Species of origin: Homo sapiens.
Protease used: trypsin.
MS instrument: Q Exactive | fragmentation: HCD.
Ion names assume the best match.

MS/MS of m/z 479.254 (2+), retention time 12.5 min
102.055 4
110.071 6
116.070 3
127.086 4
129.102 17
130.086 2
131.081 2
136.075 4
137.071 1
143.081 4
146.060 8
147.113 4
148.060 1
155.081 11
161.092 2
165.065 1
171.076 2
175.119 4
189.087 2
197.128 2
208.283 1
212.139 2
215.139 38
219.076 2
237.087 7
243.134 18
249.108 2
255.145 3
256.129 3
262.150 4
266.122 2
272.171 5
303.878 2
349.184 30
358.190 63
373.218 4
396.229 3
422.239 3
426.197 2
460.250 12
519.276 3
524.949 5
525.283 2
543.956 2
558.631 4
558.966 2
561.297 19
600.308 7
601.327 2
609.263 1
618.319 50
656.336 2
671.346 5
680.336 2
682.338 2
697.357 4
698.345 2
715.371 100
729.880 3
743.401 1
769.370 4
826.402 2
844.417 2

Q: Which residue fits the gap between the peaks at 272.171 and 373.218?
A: Taking the difference yields 101.047, in agreement with threonine (T), residue mass 101.048.

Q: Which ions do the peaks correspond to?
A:
175.119: y1
272.171: y2
373.218: y3
460.250: y4
561.297: y5
618.319: y6
715.371: y7
358.190: y7++
844.417: y8
243.134: b2
255.145: y2-NH3
600.308: y6-H2O
697.357: y7-H2O
698.345: y7-NH3
349.184: y7-H2O++
826.402: y8-H2O
215.139: a2
127.086: int PG-CO
155.081: int PG
161.092: int TS-CO
171.076: int TS-H2O
189.087: int TS
256.129: int PGT
102.055: E immonium

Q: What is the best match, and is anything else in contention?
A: IEPGTSTPR (confidence 99%)

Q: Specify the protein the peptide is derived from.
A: Ras-specific guanine nucleotide-releasing factor RalGPS2 (RALGPS2, Q86X27), residues 284 to 292.